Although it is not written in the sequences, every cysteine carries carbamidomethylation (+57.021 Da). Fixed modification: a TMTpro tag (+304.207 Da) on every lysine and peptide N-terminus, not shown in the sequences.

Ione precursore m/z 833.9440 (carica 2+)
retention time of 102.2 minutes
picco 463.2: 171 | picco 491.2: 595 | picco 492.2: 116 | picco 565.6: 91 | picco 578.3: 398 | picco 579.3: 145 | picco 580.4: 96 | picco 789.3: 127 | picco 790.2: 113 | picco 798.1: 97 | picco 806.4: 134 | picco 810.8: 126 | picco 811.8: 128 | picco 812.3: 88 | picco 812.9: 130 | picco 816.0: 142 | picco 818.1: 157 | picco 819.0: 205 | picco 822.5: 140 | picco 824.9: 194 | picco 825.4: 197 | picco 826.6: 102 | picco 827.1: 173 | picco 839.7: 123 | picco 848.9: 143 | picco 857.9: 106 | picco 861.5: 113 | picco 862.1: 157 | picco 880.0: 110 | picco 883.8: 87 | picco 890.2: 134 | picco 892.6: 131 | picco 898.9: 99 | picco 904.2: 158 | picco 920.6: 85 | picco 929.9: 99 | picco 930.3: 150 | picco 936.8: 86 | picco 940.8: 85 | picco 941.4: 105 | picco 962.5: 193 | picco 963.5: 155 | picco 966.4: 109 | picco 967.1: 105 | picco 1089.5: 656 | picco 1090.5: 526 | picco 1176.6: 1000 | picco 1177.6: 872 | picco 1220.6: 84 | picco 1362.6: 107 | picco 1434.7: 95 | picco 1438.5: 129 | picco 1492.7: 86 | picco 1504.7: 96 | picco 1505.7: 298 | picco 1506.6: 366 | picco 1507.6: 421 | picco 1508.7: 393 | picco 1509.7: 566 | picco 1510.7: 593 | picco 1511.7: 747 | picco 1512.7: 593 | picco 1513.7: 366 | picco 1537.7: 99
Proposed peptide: WSPWTWASSVR
Conf.: highly likely
Elemental formula: C73[13C]7H112N18[15N]2O19 | Precursor error: +8.8 ppm | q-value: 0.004 | Neutral mass: 1665.873 Da
Peak labels: 806.4 y7 | 1089.5 y9 | 1176.6 y10 | 491.2 b1 | 578.3 b2 | 861.5 b4 | 962.5 b5 | 1492.7 b10 | 463.2 a1 | 824.9 precursor-H2O^2 | 492.2 b1 13C | 579.3 b2 13C | 1090.5 y9 13C | 1177.6 y10 13C

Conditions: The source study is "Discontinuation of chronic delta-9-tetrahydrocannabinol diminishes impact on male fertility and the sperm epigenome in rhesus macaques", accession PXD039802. Sampled organism(s): Macaca mulatta. The sample: run type: fraction series; material: seminal fluid; mixed conditions: pre-THC, moderate THC, heavy THC and post-discontinuation samples plus pooled reference. Proteins were digested with trypsin. Analysis was carried out on Orbitrap Fusion. Low-resolution MS/MS; allow 0.5 m/z on fragment masses.